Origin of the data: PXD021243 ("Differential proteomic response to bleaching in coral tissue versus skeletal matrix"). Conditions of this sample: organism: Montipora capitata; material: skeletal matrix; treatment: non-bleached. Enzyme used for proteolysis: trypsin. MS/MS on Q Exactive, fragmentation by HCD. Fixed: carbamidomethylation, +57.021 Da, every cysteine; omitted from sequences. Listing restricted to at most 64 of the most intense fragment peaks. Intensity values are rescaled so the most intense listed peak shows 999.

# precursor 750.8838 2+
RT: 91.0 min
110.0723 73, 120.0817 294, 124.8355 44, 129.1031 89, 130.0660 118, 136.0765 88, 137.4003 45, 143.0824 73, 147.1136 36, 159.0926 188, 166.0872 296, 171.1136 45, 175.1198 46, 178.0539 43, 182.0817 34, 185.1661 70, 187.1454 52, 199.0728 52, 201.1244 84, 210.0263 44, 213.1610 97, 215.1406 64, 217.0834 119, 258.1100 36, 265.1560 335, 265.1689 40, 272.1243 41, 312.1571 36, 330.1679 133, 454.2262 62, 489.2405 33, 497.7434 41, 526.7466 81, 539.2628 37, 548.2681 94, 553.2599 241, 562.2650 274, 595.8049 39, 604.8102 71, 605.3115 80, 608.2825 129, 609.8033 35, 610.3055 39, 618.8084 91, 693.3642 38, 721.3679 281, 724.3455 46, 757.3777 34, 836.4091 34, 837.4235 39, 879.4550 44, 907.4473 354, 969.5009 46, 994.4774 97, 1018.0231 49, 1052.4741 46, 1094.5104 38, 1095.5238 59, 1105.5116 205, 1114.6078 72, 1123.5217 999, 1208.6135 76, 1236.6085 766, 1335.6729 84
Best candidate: AAEQAHLWSELVF
Assignment confidence: 99%
Lower-ranked matches: -
PTMs: none
Calculated monoisotopic mass: 1499.7409 Da
Error: +8.1 ppm
Share of listed intensity explained: 77%
Bonds covered: 9 of 12
Neutral mass: 1499.753 Da
Specificity: one end was not made by the enzyme
Stretches of unproven order: Q4-H6
Ions assigned: imm(H) at 110.0723; imm(F) at 120.0817; b2 at 143.0824; imm(W) at 159.0926; y1 at 166.0872; internal-LV-CO at 185.1661; internal-SE-H2O at 199.0728; internal-LV at 213.1610; internal-SE at 217.0834; internal-EQ at 258.1100; y2 at 265.1560; b3 at 272.1243; internal-SEL-H2O at 312.1571; internal-SEL at 330.1679; b8^2 at 454.2262; b9^2 at 497.7434; b10-H2O^2 at 553.2599; b10^2 at 562.2650; b6 at 608.2825; b11-H2O^2 at 609.8033; b11-H2O^2 13C at 610.3055; b11^2 at 618.8084; b7 at 721.3679; a8 at 879.4550; b8 at 907.4473; b9 at 994.4774; a10 at 1095.5238; b10-H2O at 1105.5116; b10 at 1123.5217; a11 at 1208.6135; b11 at 1236.6085; b12 at 1335.6729